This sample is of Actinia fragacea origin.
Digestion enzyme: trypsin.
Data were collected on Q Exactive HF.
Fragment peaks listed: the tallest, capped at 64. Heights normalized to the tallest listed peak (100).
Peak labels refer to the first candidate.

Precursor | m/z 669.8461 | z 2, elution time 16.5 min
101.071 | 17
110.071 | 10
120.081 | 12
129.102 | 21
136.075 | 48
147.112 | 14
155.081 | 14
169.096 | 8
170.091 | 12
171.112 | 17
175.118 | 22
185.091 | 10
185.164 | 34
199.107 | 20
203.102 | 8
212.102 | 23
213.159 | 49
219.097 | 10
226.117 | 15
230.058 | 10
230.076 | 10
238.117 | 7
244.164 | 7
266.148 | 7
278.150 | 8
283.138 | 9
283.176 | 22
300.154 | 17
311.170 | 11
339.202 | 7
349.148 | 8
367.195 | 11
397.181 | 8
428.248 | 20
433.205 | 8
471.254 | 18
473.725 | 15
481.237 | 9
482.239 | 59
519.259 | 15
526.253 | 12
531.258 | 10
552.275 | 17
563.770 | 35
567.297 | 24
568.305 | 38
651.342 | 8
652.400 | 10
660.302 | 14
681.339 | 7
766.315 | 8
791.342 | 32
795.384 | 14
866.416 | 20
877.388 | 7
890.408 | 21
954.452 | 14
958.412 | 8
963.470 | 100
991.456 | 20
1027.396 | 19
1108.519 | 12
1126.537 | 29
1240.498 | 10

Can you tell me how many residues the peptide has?
It contains 12 residues.

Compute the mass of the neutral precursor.
Result 1337.678 Da; calc: (m/z − 1.00728) × 2.

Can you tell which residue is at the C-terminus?
Arginine [R].

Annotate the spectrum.
y1 +R 175.118, y5 567.297, y6 +N 681.339, y7 +N 795.384, y8 +A 866.416, y9 +P 963.470, y9++ 482.239, y10 +Y 1126.537, y10++ 563.770, b2 +IV 213.159, y9-NH3++ 473.725, y10-H2O 1108.519, a2 185.164, int PA 169.096, int PT-CO 171.112, int PT 199.107, int NP 212.102, int PAN 283.138, int PANN 397.181, immonium H 110.071, immonium Y 136.075

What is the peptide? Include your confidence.
IVYPANNPTGHR (0.99)